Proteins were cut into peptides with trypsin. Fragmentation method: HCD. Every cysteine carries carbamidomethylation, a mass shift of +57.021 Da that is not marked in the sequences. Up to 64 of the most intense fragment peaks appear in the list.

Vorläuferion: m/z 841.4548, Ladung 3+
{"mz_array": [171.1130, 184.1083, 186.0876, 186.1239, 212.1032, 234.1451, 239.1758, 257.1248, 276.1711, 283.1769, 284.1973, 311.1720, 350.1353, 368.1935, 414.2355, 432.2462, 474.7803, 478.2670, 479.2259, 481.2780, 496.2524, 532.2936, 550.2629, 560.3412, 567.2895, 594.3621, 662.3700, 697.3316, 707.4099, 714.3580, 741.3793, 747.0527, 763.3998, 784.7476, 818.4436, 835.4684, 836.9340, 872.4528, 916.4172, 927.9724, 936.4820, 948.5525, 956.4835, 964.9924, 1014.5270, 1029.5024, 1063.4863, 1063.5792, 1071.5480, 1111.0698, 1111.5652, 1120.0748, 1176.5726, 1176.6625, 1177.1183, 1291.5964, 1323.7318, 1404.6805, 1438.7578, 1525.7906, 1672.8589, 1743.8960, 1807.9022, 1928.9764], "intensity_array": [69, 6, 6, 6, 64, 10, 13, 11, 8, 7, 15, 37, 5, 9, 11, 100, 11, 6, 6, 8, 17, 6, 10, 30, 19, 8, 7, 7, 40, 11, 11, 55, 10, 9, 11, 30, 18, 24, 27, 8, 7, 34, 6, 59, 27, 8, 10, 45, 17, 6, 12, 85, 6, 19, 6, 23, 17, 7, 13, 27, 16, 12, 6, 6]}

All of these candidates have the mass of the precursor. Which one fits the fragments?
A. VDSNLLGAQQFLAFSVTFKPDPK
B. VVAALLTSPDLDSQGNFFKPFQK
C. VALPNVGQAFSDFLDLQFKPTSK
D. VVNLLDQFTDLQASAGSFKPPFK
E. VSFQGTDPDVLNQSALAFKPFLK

Option C.

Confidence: good, 90%
Fragment annotation: b(2) at 171.1130; internal PN-28 at 184.1083; internal GQ at 186.0876; internal PN at 212.1032; y(2) at 234.1451; internal GQA at 257.1248; internal FK at 276.1711; b(3) at 284.1973; internal PNV at 311.1720; internal FSD at 350.1353; internal PNVG at 368.1935; y(4)-18 at 414.2355; y(4) at 432.2462; y(8)(2+) at 474.7803; b(5)-17 at 478.2670; internal PNVGQ at 496.2524; y(9)(2+) at 532.2936; y(5) at 560.3412; internal PNVGQA at 567.2895; b(6) at 594.3621; y(11)(2+) at 662.3700; y(6) at 707.4099; y(20)(3+) at 747.0527; y(13)(2+) at 763.3998; y(21)(3+) at 784.7476; y(7)-17 at 818.4436; y(7) at 835.4684; y(14)(2+) at 836.9340; y(15)(2+) at 872.4528; y(16)-17(2+) at 927.9724; y(16)(2+) at 936.4820; y(8) at 948.5525; y(17)-17(2+) at 956.4835; y(17)(2+) at 964.9924; y(18)(2+) at 1014.5270; y(9) at 1063.5792; y(19)(2+) at 1071.5480; y(20)-18(2+) at 1111.0698; y(20)-17(2+) at 1111.5652; y(20)(2+) at 1120.0748; y(10) at 1176.6625; y(11) at 1323.7318; y(12) at 1438.7578; y(13) at 1525.7906; y(14) at 1672.8589; y(15) at 1743.8960; y(17) at 1928.9764